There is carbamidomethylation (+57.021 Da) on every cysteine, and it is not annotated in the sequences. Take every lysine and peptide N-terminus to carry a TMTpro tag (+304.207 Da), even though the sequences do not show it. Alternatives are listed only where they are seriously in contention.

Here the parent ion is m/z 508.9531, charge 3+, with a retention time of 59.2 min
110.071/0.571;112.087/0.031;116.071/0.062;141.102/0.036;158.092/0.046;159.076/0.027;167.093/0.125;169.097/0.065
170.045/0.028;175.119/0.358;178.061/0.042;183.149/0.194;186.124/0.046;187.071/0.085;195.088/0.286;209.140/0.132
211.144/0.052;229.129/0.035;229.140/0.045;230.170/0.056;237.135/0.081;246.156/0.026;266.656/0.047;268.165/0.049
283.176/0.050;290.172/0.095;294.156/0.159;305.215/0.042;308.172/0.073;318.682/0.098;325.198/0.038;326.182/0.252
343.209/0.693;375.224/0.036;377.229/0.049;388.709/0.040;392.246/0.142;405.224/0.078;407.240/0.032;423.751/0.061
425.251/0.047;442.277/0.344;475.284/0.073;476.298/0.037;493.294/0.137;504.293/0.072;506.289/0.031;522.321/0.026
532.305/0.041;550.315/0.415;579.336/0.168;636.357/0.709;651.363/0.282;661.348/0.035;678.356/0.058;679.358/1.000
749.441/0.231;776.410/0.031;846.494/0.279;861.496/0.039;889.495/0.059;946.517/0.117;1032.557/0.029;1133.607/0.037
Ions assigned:
b4+ 679.358
y6+ 636.357
y3+ 343.209
imm. H 110.071
b3+ 550.315
y1+ 175.119
y4+ 442.277
GH internal 195.088
a4+ 651.363
y8+ 846.494
y3-NH3+ 326.182
y7+ 749.441
PL-CO internal 183.149
y5+ 579.336
GHV internal 294.156
b1+ 392.246
b2+ 493.294
HV-CO internal 209.140
GH-CO internal 167.093
b7+ 946.517
y6++ 318.682
y5++ 290.172
GE internal 187.071
HV internal 237.135
PLGH internal 405.224
b2-H2O+ 475.284
LGH internal 308.172
PLGHV internal 504.293
PA internal 169.097
y8++ 423.751
b6+ 889.495
PL internal 211.144
PLG internal 268.165
y4-NH3+ 425.251
y1-NH3+ 158.092
intact tag 305.215
b3-H2O+ 532.305
a6+ 861.496
y3-H2O+ 325.198
y11+ 1133.607
y7++ 375.224
PA-CO internal 141.102
b4-H2O+ 661.348
y2-NH3+ 229.129
LGHV internal 407.240
imm. R-NH3 112.087
b5+ 776.410
y10+ 1032.557
TG internal 159.076
a3+ 522.321
y2+ 246.156
Candidate: STGEPLGHVPAR 99%
Modifications: only the fixed ones; Formula: C60[13C]7H110N18[15N]2O20; Theoretical neutral mass: 1523.8381 Da; Cleavages seen: 11 of 11; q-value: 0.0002; Organism: Homo sapiens; Order not fixed by the main ion series: none

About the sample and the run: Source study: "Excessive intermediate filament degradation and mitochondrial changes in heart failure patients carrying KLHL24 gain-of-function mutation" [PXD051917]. The sample was taken from Homo sapiens. Digestion enzyme: trypsin. Instrument = Orbitrap Exploris 480; fragmentation = HCD.